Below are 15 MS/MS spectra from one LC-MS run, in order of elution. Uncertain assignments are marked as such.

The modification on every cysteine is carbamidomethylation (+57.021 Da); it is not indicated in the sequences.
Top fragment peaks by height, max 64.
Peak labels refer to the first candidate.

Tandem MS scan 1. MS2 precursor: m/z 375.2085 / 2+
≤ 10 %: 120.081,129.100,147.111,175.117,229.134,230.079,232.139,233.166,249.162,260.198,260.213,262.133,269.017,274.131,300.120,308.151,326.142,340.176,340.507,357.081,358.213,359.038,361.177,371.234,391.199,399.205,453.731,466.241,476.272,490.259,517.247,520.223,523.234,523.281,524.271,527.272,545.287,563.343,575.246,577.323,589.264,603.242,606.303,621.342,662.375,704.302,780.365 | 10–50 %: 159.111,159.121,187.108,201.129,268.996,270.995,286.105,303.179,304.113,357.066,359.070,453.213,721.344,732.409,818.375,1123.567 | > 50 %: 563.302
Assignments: y1 147.111; y2 260.198; y4 476.272; y5 563.302; y6 662.375; b2 187.108; b4 361.177; y3-H2O 371.234; y5-H2O 545.287; a2 159.111; int(SSE-H2O) 286.105; int(SSE) 304.113
Best match: SVSSEIK
Confidence: 0.90
Other possibilities: -
Share of listed intensity explained: 33%
Bonds covered: 6 of 6
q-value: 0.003
Measured neutral mass: 748.402 Da
Residues the ladder does not order: none

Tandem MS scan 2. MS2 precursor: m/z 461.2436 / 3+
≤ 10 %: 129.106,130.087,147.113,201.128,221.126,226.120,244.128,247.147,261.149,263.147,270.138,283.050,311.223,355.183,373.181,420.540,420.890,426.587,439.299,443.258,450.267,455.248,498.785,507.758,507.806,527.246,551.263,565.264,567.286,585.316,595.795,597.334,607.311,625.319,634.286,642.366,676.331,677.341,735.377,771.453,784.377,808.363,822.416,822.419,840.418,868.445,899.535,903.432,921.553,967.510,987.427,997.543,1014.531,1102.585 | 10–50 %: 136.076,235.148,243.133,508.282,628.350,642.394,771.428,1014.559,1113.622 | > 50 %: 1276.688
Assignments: no assignments
Best match: unidentified
Measured neutral mass: 1380.709 Da

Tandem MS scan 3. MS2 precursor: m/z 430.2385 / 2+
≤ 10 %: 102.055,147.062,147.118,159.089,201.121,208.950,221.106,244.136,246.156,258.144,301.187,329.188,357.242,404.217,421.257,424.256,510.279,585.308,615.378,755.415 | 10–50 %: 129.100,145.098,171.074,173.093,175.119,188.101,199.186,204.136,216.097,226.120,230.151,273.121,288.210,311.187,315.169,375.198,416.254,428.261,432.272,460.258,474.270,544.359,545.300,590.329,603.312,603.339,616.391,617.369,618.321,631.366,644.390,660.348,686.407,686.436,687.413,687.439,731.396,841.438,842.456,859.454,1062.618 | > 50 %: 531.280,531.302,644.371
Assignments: y1 175.119; y4 531.280; y5 644.371; y6 731.396; b2 216.097; b3 329.188; a2 188.101; a3 301.187; prec 859.454; imm E 102.055
Best match: QSIENLR
Confidence: 0.30
Other possibilities: QSIDQLR, 0.30; NTLAGIDR, 0.10; something else, 0.30
Measured neutral mass: 858.462 Da

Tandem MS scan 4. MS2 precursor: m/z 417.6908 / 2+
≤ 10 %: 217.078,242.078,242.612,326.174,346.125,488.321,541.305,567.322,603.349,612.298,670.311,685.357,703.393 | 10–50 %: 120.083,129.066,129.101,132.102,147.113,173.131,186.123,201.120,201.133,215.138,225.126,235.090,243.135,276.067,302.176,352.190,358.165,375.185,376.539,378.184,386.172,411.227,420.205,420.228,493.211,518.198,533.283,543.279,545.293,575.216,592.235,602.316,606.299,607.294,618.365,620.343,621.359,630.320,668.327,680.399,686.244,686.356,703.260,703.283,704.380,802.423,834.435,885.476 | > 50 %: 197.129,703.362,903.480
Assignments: y1 132.102; y5 592.235; b2 243.135; b3 358.165; b4 518.198; b5 575.216; b6 703.260; b2-H2O 225.126; b6-NH3 686.244; a2 215.138
Best match: IEDCGQL
Confidence: 0.55
Other possibilities: something else, 0.45
Measured neutral mass: 833.367 Da

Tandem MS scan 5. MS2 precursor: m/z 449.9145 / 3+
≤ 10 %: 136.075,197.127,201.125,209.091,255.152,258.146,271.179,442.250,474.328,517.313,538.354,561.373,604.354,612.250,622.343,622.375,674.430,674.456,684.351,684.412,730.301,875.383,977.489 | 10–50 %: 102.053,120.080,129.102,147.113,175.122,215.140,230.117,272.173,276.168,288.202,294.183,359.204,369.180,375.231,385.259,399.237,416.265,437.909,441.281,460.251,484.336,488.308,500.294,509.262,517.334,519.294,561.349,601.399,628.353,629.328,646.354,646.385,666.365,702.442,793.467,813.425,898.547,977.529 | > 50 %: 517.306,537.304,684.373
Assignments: y1 175.122; y2 288.202; y3 416.265; y4 517.306; y5 646.354; y8 977.489; y2-NH3 271.179; y3-NH3 399.237; y5-H2O 628.353; y5-NH3 629.328; b5-H2O 537.304; b6-H2O 684.373; b7-H2O 813.425; a1 102.053; a2 215.140; int(KPSF) 460.251; imm F 120.080
Best match: ELKPSFETQIR
Confidence: 0.95
Other possibilities: -
Share of listed intensity explained: 45%
Bonds covered: 6 of 10
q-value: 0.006
Measured neutral mass: 1346.722 Da
Residues the ladder does not order: E1-K3, P4-F6

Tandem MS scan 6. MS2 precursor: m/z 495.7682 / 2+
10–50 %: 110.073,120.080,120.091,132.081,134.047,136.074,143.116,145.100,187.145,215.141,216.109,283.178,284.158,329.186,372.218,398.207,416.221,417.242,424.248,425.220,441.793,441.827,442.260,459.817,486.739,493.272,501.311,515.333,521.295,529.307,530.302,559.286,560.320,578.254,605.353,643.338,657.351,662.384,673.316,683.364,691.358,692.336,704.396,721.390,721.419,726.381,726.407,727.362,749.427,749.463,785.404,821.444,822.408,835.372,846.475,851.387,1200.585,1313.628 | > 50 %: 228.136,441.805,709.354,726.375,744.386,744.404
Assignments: no assignments
Best match: unknown
Measured neutral mass: 989.522 Da

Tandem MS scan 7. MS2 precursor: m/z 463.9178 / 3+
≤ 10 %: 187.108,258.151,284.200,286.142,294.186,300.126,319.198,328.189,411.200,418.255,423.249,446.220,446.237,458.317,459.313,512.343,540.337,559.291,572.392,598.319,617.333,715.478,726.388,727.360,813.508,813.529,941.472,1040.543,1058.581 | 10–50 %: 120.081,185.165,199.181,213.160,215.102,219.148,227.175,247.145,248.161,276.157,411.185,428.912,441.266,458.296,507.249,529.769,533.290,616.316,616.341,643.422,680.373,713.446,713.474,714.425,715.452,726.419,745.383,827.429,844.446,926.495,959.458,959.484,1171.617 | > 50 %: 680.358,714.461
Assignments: no assignments
Best match: no confident match
Measured neutral mass: 1388.732 Da

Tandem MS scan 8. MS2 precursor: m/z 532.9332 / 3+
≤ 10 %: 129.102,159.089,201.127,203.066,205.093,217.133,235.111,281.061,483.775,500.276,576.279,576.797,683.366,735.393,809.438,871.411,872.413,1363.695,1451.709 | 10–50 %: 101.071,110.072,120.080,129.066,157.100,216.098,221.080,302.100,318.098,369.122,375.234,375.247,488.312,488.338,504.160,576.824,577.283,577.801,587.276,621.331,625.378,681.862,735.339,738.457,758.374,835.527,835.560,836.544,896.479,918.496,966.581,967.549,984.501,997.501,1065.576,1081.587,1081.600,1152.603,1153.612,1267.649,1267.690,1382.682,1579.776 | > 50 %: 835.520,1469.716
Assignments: no assignments
Best match: no peptide assigned
Measured neutral mass: 1595.778 Da

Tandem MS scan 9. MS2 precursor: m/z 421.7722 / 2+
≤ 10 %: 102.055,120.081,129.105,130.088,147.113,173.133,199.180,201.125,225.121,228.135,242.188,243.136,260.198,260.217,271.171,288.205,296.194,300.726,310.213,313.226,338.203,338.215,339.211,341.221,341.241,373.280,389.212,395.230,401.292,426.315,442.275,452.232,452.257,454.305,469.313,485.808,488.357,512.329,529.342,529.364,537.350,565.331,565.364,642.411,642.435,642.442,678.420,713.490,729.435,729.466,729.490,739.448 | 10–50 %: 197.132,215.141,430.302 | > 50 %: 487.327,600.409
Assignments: y1 147.113; y2 260.198; y3 373.280; y4 430.302; y5 487.327; y6 600.409; y7 713.490; b2 243.136; y1-NH3 130.088; y2-H2O 242.188; b2-H2O 225.121; b3-H2O 338.203; b4-H2O 395.230; b5-H2O 452.257; b6-H2O 565.331; b7-H2O 678.420; a1 102.055; a2 215.141; int(IGG) 228.135; int(LIGG) 341.221
Best match: ELIGGLLK
Confidence: 0.99
Other possibilities: -
Share of listed intensity explained: 74%
Bonds covered: 7 of 7
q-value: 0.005
Measured neutral mass: 841.530 Da
Residues the ladder does not order: none

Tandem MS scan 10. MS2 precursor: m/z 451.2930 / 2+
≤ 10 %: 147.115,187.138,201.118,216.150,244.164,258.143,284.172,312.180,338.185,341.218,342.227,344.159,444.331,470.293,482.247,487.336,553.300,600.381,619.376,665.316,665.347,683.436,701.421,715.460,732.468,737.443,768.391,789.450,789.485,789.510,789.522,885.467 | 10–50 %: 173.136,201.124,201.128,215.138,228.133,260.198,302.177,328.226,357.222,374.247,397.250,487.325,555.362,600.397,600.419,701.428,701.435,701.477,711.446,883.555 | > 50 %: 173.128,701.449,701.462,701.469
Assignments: y1 147.115; y2 260.198; y3 374.247; y4 487.325; y4++ 244.164; y5 600.397; y6 701.462; b2 201.124; y4-NH3 470.293; y6-H2O 683.436; y6-H2O++ 342.227; b4-H2O 397.250; b7-H2O 737.443; a2 173.128; int(LTI) 328.226; int(ILN) 341.218
Best match: SLTILNLK
Confidence: 0.95
Other possibilities: -
Share of listed intensity explained: 36%
Bonds covered: 6 of 7
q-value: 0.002
Measured neutral mass: 900.571 Da
Residues the ladder does not order: S1-L2

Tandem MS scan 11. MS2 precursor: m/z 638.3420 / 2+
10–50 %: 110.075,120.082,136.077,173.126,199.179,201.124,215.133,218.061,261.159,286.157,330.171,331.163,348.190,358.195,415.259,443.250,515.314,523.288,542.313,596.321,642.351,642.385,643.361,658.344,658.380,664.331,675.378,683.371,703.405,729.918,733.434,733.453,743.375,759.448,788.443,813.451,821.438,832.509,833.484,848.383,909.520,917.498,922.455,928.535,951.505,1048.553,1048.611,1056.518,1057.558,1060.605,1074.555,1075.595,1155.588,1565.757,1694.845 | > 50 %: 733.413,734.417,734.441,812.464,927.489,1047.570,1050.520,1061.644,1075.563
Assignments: no assignments
Best match: unknown
Measured neutral mass: 1274.669 Da

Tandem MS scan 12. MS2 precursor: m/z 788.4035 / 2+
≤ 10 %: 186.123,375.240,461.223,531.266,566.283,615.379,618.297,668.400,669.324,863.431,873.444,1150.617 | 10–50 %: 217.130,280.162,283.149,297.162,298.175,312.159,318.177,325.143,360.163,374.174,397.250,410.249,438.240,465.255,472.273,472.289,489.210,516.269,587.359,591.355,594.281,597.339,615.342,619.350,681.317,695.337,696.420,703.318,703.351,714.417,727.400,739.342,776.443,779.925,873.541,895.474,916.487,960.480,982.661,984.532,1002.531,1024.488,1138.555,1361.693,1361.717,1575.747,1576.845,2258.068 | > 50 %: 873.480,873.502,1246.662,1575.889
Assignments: y5 591.355; y7 776.443; y8 873.480; y9 1002.531; y11 1246.662; y12 1361.693; b6 703.318; y9-H2O 984.532; b3-H2O 312.159; int(PFE) 374.174
Best match: LTDPFEPGQTLMVK
Confidence: 0.85
Other possibilities: something else, 0.15
Share of listed intensity explained: 24%
Bonds covered: 6 of 13
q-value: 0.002
Measured neutral mass: 1574.792 Da
Residues the ladder does not order: L1-T2, P4-F5, G8-Q9, T10-K14

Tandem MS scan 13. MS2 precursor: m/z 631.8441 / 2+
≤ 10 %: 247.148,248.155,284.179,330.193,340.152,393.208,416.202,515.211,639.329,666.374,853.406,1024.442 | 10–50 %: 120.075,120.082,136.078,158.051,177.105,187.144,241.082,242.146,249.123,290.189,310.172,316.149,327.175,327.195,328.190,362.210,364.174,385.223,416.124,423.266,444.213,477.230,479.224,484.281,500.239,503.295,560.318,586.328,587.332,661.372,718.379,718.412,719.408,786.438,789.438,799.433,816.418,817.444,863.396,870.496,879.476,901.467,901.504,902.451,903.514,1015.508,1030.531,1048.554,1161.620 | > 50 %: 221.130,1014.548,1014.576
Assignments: y2 310.172; y3 423.266; y4 586.328; y6 786.438; y7 901.467; y8 1014.548; y9 1161.620; b2 249.123; b3 362.210; b4 477.230; a2 221.130; int(DTV) 316.149; imm F 120.082; imm Y 136.078
Best match: TFLDTVYLYK
Confidence: 0.90
Other possibilities: -
Share of listed intensity explained: 36%
Bonds covered: 7 of 9
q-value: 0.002
Measured neutral mass: 1261.674 Da
Residues the ladder does not order: T5-V6, Y9-K10

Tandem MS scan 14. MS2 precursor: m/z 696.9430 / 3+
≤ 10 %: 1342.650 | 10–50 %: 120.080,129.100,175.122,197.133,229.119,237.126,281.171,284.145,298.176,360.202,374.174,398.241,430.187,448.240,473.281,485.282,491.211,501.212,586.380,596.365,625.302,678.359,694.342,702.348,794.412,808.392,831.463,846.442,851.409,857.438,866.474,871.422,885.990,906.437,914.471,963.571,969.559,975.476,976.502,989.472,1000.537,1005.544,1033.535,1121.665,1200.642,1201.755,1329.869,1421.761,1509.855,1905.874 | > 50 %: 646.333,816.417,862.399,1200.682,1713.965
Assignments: no assignments
Best match: no peptide assigned
Measured neutral mass: 2087.807 Da

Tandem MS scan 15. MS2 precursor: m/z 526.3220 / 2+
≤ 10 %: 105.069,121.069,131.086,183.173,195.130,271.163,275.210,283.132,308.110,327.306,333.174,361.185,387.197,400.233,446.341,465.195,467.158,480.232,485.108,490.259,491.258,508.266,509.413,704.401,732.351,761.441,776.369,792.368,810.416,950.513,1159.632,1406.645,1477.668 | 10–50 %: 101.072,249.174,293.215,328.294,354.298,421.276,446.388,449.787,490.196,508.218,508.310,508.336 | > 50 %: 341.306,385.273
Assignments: no assignments
Best match: not identified
Measured neutral mass: 1050.629 Da

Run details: The sample analysed here came from Strongyloides stercoralis. The study characterises the proteome of Strongyloides stercoralis infective third-stage larvae (iL3) cultured from the stool of an infected person. Identified proteins were annotated by GO and InterPro terms and screened for low homology and predicted B-cell epitopes to propose serodiagnostic candidates. There is no comparison between conditions. Digestion protease: trypsin. Instrument for these spectra: TripleTOF 5600.